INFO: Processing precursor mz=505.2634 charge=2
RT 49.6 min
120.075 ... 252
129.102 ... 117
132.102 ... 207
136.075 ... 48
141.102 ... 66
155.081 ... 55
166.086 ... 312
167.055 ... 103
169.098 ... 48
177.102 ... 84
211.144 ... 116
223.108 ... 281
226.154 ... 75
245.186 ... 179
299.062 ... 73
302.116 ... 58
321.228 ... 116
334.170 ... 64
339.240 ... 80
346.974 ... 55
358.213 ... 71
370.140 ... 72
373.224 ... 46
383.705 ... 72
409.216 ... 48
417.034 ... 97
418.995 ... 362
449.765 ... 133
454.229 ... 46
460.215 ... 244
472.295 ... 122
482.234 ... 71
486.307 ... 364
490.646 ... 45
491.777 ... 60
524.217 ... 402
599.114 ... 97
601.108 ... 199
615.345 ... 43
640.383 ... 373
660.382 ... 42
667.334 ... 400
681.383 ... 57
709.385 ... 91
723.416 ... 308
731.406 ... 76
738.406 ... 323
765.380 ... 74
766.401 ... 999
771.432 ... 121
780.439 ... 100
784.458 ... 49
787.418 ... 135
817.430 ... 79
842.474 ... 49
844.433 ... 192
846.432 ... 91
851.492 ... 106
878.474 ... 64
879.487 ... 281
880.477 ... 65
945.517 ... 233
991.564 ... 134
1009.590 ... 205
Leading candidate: KPLFPGM(+15.99)GF 0.99
PTMs: oxidation on M7 | Chemical formula: C49H72N10O11S | Intensity explained: 34% | Protein match: Protein FAM117A (FAM117A, Q9C073) | Taxon: Homo sapiens | Measured neutral mass: 1008.512 Da | Order taken from the database: K1-P2, P5-G6
Labelled peaks: 166.086 y1 +F | 223.108 y2 +G | 370.140 y3 +M(+15.99) | 524.217 y5 +PG | 226.154 b2 +KP | 339.240 b3 +L | 486.307 b4 +F | 640.383 b6 +PG | 787.418 b7 +M(+15.99) | 844.433 b8 +G | 460.215 y5-CH4SO | 817.430 y8-CH4SO | 321.228 b3-H2O | 723.416 b7-CH4SO | 780.439 b8-CH4SO | 302.116 internal-PGM(+15.99) | 358.213 internal-PLF

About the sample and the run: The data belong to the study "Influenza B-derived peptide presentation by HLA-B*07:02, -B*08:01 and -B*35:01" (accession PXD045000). Species sampled: Homo sapiens. Sample details: strain: C1R.B*07:02; material: B-lymphoblastoid cells; genotype: transfected with HLA-B*07:02; treatment: uninfected; extract: HLA class I peptides immunopurified with W6/32 antibody; fraction: pool 2. Protease: none. Measured on Q Exactive.